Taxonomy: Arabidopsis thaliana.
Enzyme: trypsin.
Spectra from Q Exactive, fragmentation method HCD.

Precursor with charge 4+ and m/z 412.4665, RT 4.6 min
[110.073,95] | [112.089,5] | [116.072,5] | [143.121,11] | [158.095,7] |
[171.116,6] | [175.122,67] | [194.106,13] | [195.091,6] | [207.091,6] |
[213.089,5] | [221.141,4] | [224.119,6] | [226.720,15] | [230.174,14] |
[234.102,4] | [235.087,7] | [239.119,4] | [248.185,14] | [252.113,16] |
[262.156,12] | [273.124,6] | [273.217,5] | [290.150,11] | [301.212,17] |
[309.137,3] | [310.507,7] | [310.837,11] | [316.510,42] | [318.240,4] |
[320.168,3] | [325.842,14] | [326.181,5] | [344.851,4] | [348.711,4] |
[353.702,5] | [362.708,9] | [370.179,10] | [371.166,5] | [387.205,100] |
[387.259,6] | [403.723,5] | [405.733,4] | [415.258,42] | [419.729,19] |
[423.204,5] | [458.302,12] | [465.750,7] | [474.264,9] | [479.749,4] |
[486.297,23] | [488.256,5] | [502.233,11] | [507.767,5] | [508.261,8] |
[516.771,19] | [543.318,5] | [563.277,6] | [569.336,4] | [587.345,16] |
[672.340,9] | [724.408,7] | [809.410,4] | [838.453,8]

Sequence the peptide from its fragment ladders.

The 4+ precursor ion, m/z 412.4665, has neutral mass 1645.837 Da.

The y ions, taken from the C-terminus, build up from water plus a proton (19.018):
y1 175.122: +156.104 = R
y2 290.150: +115.028 = D
y3 387.205: +97.055 = P
y4 502.233: +115.028 = D
y6 672.340: +170.107 = perhaps A + V, or G + L/I (order unknown)
y7 809.410: +137.070 = H
The last y ion falls 837.43 short of MH+, which corresponds to a gap, not read here

b-ion ladder, read starting at the N-terminus, from a single proton (1.007):
b1 301.212: +300.205 = A with the terminal +229.16
b2 415.258: +114.046 = N
b3 486.297: +71.039 = A
b4 587.345: +101.048 = T
b5 724.408: +137.063 = H
b6 838.453: +114.045 = N

Together the steps give [+229.1629]-ANATHNH(170.107 Da)DPDR, with each open stretch written as its mass.

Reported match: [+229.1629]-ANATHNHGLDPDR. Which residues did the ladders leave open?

170.107 Da is GL, whose residues add up to 170.106.
Calculated mass 1645.812 Da; observed 1645.837 Da.

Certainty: high
What each peak is: y1 175.122; y2 290.150; y3 387.205; y3^2+ 194.106; y4 502.233; y6 672.340; y7 809.410; b1 301.212; b2 415.258; b3 486.297; b4 587.345; b5 724.408; b5^2+ 362.708; b6 838.453; b6^2+ 419.729; b7^2+ 488.256; b7^3+ 325.842; b8^2+ 516.771; b8^3+ 344.851; y1-17 158.095; y2-17 273.124; y3-17 370.179; b4-18 569.336; b5-18^2+ 353.702; b7-17^2+ 479.749; b8-18^2+ 507.767; b8-17^2+ 508.261; a1 273.217; a2 387.259; a3 458.302; GL-28 internal 143.121; GL internal 171.116; HG internal 195.091; DP internal 213.089; HN-28 internal 224.119; TH internal 239.119; HN internal 252.113; NHG internal 309.137; LDP internal 326.181; HGLD internal 423.204; immonium H 110.073; immonium R-17 112.089; tag ion 230.174